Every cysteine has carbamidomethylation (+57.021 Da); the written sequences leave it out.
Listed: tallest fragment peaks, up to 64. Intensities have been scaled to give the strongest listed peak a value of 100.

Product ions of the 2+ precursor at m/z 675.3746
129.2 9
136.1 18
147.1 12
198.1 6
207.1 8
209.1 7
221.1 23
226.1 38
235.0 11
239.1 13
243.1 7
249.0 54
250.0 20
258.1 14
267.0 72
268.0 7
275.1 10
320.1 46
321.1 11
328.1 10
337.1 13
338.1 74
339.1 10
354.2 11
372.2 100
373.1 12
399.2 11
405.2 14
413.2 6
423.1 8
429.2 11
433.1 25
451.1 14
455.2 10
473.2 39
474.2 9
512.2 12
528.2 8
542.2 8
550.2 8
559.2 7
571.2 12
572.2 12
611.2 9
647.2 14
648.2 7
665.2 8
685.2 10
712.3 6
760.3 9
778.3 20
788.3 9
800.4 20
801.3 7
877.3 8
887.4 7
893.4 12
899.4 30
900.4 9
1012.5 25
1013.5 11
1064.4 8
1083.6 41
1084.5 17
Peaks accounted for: y1 +K at 147.1; y2 +Q at 275.1; y3 +P at 372.2; y4 +T at 473.2; y5 +V at 572.2; y6 +L at 685.2; y7 +D at 800.4; y8 +V at 899.4; y9 +I at 1012.5; y10 +A at 1083.6; y10++ at 542.2; b2 +EH at 267.0; b3 +A at 338.1; b4 +I at 451.1; b5 +V at 550.2; b6 +D at 665.2; b7 +L at 778.3; b8 +V at 877.3; y2-NH3 at 258.1; y3-H2O at 354.2; y4-H2O at 455.2; b2-H2O at 249.0; b3-H2O at 320.1; b4-H2O at 433.1; b6-H2O at 647.2; b7-H2O at 760.3; a2 at 239.1; a4 at 423.1; y3 13C at 373.1; y4 13C at 474.2; y7 13C at 801.3; y8 13C at 900.4; y9 13C at 1013.5; y10 13C at 1084.5
Putative peptide: EHAIVDLVTPQK (prob. 0.99)
PTMs: none
Calculated mass: 1348.7351 Da
Share of listed intensity explained: 70%
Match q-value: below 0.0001
Source protein: ornithine cyclodeaminase (Tery_4659, Q10VU6)
Organism: Trichodesmium erythraeum
Order taken from the database: E1-H2

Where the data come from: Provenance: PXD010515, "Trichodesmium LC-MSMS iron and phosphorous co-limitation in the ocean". Source species: Trichodesmium erythraeum IMS101. Sample details: strain: IMS101. The proteins underwent trypsin digestion. Instrument used: Orbitrap Fusion. MS2 resolution: low (0.5 m/z tolerance).